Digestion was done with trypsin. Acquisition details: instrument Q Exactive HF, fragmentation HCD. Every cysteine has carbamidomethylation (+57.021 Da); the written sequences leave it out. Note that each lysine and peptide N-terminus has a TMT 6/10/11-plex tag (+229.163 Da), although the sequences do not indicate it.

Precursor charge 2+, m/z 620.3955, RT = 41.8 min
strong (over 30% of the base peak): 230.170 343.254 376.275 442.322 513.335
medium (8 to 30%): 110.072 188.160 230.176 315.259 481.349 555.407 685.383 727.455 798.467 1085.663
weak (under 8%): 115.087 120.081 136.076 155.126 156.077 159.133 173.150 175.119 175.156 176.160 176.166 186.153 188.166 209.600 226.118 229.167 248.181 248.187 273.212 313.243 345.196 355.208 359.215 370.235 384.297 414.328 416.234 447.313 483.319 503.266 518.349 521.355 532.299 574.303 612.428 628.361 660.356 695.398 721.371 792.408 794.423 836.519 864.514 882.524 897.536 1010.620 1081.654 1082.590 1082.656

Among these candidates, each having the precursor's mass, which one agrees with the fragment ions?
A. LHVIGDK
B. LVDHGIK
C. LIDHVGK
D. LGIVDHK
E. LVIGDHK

E; LVIGDHK. b and y ions matched in the spectrum: 4 for A, 6 for B, 4 for C, 8 for D and 12 for E.

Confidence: 0.99
Identified fragments: 376.28 (y1); 513.34 (y2); 628.36 (y3); 685.38 (y4); 798.47 (y5); 897.54 (y6); 343.25 (b1); 442.32 (b2); 555.41 (b3); 612.43 (b4); 727.46 (b5); 864.51 (b6); 315.26 (a1); 414.33 (a2); 836.52 (a6); 110.07 (immonium H); 230.17 (cleaved tag)